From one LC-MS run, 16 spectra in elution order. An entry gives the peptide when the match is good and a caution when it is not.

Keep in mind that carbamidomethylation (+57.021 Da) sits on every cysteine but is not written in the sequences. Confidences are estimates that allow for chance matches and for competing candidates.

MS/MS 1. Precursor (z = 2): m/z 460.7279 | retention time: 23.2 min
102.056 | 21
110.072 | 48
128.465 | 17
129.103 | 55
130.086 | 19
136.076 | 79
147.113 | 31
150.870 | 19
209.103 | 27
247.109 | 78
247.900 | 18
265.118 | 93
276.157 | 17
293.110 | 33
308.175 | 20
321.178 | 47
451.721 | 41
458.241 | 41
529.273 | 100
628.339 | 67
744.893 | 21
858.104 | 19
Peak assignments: 102.06: a1 | 110.07: Imm-H | 129.10: y1-H2O | 130.09: y1-NH3 | 136.08: Imm-Y | 147.11: y1 | 209.10: int AH | 265.12: a2 | 293.11: b2 | 321.18: y3 | 451.72: precursor-H2O^2 | 458.24: y4 | 529.27: y5 | 628.34: y6
Sequence: EYVAHSSK 95%
Matched intensity: 77%; Cleavages seen: 5 of 7

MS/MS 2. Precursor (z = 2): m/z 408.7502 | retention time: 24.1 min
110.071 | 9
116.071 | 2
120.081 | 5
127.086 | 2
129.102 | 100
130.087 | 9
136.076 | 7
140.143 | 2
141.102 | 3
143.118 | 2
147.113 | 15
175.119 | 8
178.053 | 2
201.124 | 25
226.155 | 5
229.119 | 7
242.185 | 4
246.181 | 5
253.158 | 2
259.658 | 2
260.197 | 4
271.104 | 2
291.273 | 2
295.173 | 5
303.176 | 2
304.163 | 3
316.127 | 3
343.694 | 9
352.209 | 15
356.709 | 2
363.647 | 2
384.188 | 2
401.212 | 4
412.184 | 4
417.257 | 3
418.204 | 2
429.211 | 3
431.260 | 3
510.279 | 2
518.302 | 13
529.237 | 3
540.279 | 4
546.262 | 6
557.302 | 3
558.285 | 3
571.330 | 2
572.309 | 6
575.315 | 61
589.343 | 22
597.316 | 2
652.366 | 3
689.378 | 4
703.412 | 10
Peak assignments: 129.10: y1-H2O | 130.09: y1-NH3 | 147.11: y1 | 242.19: b2 | 260.20: y2 | 316.13: int GSGN | 343.69: y7-NH3^2 | 352.21: y7^2 | 431.26: y4 | 518.30: y5 | 540.28: b6-NH3 | 557.30: b6 | 558.29: y6-NH3 | 575.32: y6 | 703.41: y7
Sequence: LKGSGNLK 95%
Matched intensity: 60%; Cleavages seen: 6 of 7

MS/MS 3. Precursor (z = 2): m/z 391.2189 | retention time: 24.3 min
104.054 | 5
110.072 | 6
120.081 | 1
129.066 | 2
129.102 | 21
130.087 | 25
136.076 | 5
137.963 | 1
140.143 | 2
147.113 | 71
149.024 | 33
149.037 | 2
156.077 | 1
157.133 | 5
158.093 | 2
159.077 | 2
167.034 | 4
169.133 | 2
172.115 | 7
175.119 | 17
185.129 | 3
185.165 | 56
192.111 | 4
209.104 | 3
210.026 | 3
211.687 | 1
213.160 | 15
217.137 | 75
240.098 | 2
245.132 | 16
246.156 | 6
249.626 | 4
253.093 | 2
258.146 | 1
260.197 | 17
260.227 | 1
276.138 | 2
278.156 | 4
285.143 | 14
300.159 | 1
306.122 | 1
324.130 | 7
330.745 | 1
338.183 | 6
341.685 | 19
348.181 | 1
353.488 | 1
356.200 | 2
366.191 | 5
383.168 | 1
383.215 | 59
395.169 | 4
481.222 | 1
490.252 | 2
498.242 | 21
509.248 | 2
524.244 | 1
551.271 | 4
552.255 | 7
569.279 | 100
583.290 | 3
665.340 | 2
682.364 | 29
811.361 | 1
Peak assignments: 110.07: Imm-H | 157.13: int LA-CO | 158.09: y1-NH3 | 175.12: y1 | 185.13: int LA | 185.17: a2 | 209.10: int HA | 213.16: b2 | 246.16: y2 | 249.63: y4^2 | 253.09: int DH | 276.14: y5-H2O^2 | 285.14: y5^2 | 324.13: int ADH | 341.69: y6^2 | 366.19: y3-NH3 | 383.22: y3 | 395.17: int ADHA | 498.24: y4 | 551.27: y5-H2O | 552.26: y5-NH3 | 569.28: y5 | 665.34: y6-NH3 | 682.36: y6
Sequence: VLADHAR 95%
Matched intensity: 54%; Cleavages seen: 6 of 6

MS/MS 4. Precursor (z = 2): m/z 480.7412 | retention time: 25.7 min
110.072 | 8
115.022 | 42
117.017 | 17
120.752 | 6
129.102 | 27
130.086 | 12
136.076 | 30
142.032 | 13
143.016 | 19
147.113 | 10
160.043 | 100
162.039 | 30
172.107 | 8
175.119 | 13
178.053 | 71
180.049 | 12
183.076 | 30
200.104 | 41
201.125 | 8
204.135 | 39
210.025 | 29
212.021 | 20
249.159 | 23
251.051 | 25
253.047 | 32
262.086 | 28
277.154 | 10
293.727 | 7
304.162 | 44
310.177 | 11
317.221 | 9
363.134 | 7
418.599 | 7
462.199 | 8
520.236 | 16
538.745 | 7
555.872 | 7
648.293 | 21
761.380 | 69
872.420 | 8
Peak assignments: 172.11: a2 | 175.12: y1 | 183.08: b2-NH3 | 200.10: b2 | 304.16: y2 | 520.24: y4 | 648.29: y5 | 761.38: y6 | 872.42: y7-NH3
Sequence: AQLQTDER 90%
Matched intensity: 27%; Cleavages seen: 5 of 7

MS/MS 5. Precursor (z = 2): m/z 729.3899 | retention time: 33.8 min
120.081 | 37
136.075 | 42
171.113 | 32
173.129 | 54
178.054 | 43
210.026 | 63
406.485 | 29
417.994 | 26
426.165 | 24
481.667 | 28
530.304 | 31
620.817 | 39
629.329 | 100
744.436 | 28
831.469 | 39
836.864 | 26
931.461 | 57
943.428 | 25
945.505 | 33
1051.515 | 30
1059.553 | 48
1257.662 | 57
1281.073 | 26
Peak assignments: 171.11: int IG | 173.13: a2 | 530.30: y5 | 620.82: y12-NH3^2 | 629.33: y12^2 | 744.44: y7 | 831.47: y8 | 945.51: y9 | 1059.55: y10 | 1257.66: y12
Sequence: TVPTNNSTIGQVAR 90%
Matched intensity: 50%; Cleavages seen: 6 of 13

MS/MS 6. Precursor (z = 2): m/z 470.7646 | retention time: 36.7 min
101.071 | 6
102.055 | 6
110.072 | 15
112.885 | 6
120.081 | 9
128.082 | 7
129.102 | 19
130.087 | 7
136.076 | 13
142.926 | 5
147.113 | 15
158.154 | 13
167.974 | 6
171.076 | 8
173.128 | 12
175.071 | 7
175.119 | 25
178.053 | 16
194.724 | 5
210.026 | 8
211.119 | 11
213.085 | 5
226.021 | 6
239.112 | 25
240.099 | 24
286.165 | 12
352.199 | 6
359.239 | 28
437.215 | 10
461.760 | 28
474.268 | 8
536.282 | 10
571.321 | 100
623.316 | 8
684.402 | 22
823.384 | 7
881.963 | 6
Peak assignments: 101.07: a1 | 175.12: y1 | 213.09: int PD | 239.11: b2-H2O | 240.10: b2-NH3 | 286.17: y5^2 | 352.20: b3-H2O | 359.24: y3 | 461.76: precursor-H2O^2 | 474.27: y4 | 571.32: y5 | 684.40: y6
Sequence: QQIPDLAR 95%
Matched intensity: 55%; Cleavages seen: 5 of 7

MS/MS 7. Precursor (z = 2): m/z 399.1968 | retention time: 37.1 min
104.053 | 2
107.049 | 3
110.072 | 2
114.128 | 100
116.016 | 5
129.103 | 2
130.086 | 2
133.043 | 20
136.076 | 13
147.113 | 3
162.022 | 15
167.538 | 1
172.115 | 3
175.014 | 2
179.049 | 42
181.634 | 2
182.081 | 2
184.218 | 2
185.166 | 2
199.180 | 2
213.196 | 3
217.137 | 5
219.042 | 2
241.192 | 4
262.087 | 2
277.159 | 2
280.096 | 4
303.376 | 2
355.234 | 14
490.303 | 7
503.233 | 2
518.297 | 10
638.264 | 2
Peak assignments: nothing assigned
Sequence: unassigned

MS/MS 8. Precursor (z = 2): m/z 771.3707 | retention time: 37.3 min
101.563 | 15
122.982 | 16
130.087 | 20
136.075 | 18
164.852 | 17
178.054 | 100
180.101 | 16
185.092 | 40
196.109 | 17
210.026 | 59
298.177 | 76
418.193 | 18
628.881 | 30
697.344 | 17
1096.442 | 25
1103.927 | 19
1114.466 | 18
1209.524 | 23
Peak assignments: nothing assigned
Sequence: unassigned

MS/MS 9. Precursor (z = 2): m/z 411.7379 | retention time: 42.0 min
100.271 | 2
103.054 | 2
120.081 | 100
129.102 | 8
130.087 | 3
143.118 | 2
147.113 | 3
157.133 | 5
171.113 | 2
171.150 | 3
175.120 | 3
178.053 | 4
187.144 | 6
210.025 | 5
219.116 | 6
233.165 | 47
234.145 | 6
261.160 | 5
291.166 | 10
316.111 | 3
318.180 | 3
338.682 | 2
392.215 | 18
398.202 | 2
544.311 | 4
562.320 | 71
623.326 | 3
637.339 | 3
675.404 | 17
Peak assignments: 120.08: Imm-F | 129.10: y1-H2O | 130.09: y1-NH3 | 143.12: int LG-CO | 147.11: y1 | 171.11: int LG | 233.17: a2 | 234.15: y2 | 261.16: b2 | 291.17: y3 | 318.18: b3 | 392.22: y4 | 544.31: y6-H2O | 562.32: y6 | 675.40: y7
Sequence: FLGLTGSK 98%
Matched intensity: 86%; Cleavages seen: 7 of 7

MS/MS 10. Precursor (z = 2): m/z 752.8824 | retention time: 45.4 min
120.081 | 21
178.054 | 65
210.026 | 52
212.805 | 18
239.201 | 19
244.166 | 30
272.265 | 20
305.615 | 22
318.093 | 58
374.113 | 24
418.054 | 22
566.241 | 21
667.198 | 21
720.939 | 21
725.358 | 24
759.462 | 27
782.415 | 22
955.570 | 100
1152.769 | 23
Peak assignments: 244.17: y2 | 318.09: b3 | 759.46: y7 | 955.57: y9
Sequence: SDDMTPVVTTITPK 90%
Matched intensity: 35%; Cleavages seen: 4 of 13

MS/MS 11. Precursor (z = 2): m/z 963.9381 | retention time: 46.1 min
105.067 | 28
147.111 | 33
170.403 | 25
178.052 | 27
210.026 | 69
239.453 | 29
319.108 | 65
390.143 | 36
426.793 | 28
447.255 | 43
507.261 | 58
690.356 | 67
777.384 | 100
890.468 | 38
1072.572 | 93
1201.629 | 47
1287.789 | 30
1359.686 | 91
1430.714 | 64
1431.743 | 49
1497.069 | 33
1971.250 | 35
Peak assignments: nothing assigned
Sequence: unassigned

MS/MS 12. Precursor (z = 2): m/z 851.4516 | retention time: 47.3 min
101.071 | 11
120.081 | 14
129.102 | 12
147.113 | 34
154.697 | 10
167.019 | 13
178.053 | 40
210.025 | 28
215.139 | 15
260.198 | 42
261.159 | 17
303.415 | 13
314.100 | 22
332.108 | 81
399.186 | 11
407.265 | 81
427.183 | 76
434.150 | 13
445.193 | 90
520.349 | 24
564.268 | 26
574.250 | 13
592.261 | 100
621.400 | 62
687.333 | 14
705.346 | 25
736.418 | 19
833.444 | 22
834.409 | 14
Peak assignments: nothing assigned
Sequence: not identified

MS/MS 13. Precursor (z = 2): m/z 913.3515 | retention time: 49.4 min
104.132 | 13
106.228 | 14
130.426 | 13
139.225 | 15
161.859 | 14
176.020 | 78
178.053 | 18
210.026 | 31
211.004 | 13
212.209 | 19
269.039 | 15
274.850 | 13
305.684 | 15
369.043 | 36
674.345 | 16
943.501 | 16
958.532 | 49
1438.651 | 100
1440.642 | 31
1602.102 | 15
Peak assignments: nothing assigned
Sequence: none found

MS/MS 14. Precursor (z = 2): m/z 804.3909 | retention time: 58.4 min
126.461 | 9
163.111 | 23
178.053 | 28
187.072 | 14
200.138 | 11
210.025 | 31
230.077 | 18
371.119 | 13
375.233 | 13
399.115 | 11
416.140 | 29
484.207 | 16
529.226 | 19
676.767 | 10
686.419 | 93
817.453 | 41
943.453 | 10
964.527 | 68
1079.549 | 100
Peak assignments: 187.07: b2 | 230.08: int DN | 375.23: y3 | 399.12: b4-NH3 | 416.14: b4 | 529.23: b5 | 686.42: y6 | 817.45: y7 | 964.53: y8 | 1079.55: y9
Sequence: ADDNIDFMPTILSR 80%; GEDNIDFMPTILSR 20%

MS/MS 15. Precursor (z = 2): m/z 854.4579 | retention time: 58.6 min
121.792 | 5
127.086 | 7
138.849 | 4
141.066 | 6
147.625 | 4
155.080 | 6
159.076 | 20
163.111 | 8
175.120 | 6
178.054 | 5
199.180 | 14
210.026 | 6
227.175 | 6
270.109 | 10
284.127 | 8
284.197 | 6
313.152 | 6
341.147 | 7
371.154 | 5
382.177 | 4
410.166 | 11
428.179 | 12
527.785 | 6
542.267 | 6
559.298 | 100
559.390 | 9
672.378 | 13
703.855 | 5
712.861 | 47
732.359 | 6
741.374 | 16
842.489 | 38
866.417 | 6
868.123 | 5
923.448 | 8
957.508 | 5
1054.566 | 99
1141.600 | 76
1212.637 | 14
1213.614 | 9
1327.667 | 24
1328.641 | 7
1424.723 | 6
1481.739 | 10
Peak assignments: nothing assigned
Sequence: unidentified

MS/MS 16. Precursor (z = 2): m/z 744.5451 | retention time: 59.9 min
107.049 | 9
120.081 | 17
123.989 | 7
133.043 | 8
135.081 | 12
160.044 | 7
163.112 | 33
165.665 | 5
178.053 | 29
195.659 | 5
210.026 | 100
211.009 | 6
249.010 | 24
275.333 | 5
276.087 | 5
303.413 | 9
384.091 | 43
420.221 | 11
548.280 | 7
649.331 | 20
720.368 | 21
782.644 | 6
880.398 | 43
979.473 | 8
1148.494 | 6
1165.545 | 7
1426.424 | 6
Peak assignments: nothing assigned
Sequence: no reliable match
Seems to contain ions of: DGFGASGSCEVDAVCATQSGTR (3+, m/z 744.65): 420.22: y4 | 548.28: y5 | 649.33: y6 | 720.37: y7 | 880.40: y8

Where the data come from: Enzyme used for proteolysis: trypsin. Measured on Q Exactive (HCD).